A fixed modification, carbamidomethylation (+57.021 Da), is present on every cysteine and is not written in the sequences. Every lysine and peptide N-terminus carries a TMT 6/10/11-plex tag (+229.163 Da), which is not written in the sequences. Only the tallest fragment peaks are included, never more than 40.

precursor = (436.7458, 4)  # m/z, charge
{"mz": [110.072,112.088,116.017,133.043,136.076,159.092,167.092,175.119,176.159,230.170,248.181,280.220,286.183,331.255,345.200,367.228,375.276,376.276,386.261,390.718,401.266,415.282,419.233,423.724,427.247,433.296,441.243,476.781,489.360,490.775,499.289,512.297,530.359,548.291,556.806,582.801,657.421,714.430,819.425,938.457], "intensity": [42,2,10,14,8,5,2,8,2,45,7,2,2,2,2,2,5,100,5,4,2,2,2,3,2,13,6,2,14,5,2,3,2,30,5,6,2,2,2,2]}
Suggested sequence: HRQETVDCLK, probability 99%
Mods: only the fixed ones; Formula: C68[13C]8H128N20[15N]2O22S; Monoisotopic mass: 1742.9503 Da; Mass error: +2.2 ppm; Cleavage: one end was not made by the enzyme; Order not shown by the fragments: R2-E4
Peak labels: 110.072 = imm H, 112.088 = imm R-NH3, 133.043 = imm C(cam), 230.170 = cleaved tag, 367.228 = b1, 376.276 = y1, 390.718 = b4 2+, 441.243 = b5 2+, 489.360 = y2, 490.775 = b6 2+, 548.291 = b7 2+

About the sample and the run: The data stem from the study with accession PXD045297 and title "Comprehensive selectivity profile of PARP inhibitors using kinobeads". Organism(s): Homo sapiens. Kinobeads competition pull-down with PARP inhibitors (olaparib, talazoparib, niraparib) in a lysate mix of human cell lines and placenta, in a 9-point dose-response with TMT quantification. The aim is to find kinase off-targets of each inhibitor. Sample conditions: material: lysate mix of HEK293, K-562, HepG2 cells and placenta; method: kinobeads pull-down, TMT labelled. Proteolysis was carried out with trypsin.